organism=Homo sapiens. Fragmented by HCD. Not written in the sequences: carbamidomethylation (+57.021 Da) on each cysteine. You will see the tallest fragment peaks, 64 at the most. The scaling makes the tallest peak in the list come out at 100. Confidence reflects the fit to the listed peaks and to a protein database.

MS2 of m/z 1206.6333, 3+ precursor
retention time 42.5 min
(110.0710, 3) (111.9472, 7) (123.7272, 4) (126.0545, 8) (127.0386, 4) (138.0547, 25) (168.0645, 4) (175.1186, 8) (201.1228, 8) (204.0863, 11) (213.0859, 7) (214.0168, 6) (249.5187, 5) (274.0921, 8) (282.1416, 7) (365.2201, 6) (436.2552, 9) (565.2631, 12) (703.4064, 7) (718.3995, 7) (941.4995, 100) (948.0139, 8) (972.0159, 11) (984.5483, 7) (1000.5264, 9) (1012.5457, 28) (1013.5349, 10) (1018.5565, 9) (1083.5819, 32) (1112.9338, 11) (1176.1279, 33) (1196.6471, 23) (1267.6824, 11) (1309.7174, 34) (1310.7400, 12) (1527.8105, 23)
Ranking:
  PDAPPSPPLGAPGLPPAGSPPDSHVLLAAPPGHQLHR (highly likely, 90%)
Precursor mass error: -3.4 ppm
Protein: Alpha-2-HS-glycoprotein (AHSG, P02765)
Protein positions: 275-311
Taxon: Homo sapiens
Precursor neutral mass: 3616.878 Da
Residues the ladder does not order: P1-D2, A3-S6, P7-A11, P12-L14, P15-L26, P30-H36
Peak identities:
(110.0710, 3)[imm H] (111.9472, 7)[none] (123.7272, 4)[none] (126.0545, 8)[none] (127.0386, 4)[none] (138.0547, 25)[none] (168.0645, 4)[none] (175.1186, 8)[y1] (201.1228, 8)[none] (204.0863, 11)[none] (213.0859, 7)[b2] (214.0168, 6)[none] (249.5187, 5)[none] (274.0921, 8)[none] (282.1416, 7)[none] (365.2201, 6)[int. PPLG] (436.2552, 9)[int. PPLGA] (565.2631, 12)[b6] (703.4064, 7)[none] (718.3995, 7)[none] (941.4995, 100)[y8] (948.0139, 8)[none] (972.0159, 11)[none] (984.5483, 7)[none] (1000.5264, 9)[b11] (1012.5457, 28)[y9] (1013.5349, 10)[none] (1018.5565, 9)[none] (1083.5819, 32)[y10] (1112.9338, 11)[none] (1176.1279, 33)[y23++] (1196.6471, 23)[y11] (1267.6824, 11)[b14] (1309.7174, 34)[y26++] (1310.7400, 12)[none] (1527.8105, 23)[none]